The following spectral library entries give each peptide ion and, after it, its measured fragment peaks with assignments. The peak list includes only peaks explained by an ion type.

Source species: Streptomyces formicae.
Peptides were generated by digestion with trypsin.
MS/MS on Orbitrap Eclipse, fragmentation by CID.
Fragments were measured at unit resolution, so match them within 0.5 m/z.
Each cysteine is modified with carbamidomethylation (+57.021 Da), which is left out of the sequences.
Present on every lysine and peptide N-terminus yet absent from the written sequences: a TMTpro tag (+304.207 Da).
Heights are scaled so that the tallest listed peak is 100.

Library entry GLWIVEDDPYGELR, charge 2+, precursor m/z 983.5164
(362.3 2) [b1]
(475.3 4) [b2]
(661.4 9) [b3]
(734.4 100) [y6]
(735.3 11) [y6 iso1]
(774.5 13) [b4]
(849.4 18) [y7]
(873.5 12) [b5]
(964.4 3) [y8]
(1002.5 5) [b6]
(1093.5 8) [y9]
(1117.6 25) [b7]
(1118.6 4) [b7 iso1]
(1192.5 10) [y10]
(1232.6 95) [b8]
(1233.6 11) [b8 iso1]
(1305.6 8) [y11]
(1491.7 8) [y12]
(1604.8 2) [y13]
(1678.8 4) [b12]
Confidence: 99%